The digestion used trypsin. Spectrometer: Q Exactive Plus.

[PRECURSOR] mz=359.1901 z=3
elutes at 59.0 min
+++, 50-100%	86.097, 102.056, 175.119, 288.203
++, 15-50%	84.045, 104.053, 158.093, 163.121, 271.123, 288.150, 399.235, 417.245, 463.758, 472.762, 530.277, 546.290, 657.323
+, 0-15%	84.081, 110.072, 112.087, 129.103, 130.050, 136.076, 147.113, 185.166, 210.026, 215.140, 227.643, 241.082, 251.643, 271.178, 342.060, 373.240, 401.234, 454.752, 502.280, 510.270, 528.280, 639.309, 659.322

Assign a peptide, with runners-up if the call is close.
MRIEEEIR (confidence 99%)

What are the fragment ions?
{"immonium L/I": 86.10, "immonium E": 102.06, "y2": 288.20, "y1": 175.12, "immonium E-H2O": 84.05, "b2": 288.15, "immonium M": 104.05, "b2-NH3": 271.12, "y3": 417.25, "y4": 546.29, "y7++": 472.76, "b4": 530.28, "y7-H2O++": 463.76, "y1-NH3": 158.09, "y5-H2O": 657.32, "y3-H2O": 399.24, "y4-H2O": 528.28, "a4": 502.28, "b3": 401.23, "b5": 659.32, "y2-NH3": 271.18, "immonium R-NH3": 112.09, "a3": 373.24}